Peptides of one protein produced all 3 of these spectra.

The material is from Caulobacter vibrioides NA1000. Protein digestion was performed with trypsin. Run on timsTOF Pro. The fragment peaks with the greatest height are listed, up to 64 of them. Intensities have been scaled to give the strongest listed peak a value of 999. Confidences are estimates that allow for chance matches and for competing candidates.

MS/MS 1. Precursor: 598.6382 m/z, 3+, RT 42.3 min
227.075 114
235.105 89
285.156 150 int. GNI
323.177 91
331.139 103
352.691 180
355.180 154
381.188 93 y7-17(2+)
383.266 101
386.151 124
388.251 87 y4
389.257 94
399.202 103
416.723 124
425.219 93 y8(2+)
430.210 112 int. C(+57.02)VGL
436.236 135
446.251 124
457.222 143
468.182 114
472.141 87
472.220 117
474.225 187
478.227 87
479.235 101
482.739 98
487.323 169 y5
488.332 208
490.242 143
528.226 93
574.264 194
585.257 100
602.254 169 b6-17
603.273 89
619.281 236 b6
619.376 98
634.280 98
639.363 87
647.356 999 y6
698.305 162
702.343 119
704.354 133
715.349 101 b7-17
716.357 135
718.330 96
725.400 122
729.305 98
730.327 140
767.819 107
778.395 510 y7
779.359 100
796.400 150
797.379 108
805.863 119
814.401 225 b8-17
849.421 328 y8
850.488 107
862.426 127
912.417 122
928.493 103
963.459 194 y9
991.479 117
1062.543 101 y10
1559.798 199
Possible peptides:
* GYNGNILVNAMC(+57.02)VGLAK: 99%

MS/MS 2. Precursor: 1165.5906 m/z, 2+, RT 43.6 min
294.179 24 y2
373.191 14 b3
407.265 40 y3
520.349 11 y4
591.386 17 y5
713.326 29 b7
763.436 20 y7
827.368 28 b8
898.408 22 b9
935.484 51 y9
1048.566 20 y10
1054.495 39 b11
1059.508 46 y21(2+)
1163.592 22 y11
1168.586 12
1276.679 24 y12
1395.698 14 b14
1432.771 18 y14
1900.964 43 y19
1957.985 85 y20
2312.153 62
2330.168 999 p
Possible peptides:
* VIC(+57.02)GPGENAGVIDIGDGDAIIFK: 99%

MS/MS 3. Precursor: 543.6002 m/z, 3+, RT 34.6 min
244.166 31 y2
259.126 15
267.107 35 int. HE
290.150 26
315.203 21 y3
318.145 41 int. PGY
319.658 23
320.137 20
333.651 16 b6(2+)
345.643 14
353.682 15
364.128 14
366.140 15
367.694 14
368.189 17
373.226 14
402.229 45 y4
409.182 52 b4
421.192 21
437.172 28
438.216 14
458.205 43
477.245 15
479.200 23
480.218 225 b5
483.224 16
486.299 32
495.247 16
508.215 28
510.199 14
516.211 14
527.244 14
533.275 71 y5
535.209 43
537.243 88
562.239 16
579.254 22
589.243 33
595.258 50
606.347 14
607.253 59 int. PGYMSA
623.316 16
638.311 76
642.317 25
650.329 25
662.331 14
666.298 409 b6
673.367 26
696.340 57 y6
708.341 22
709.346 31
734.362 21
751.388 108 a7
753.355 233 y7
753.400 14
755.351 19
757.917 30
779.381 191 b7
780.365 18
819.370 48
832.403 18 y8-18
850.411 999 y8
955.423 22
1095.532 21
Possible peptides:
* AAHEAWLPGYMSAPK: 99%

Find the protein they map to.
Phosphoribosylformylglycinamidine synthase subunit PurL (purL, Q9A5F0).

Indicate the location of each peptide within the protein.
VICGPGENAGVIDIGDGDAIIFK (72-94), GYNGNILVNAMCVGLAK (177-193), AAHEAWLPGYMSAPK (724-738).

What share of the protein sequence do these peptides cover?
55 out of 739 residues (7%).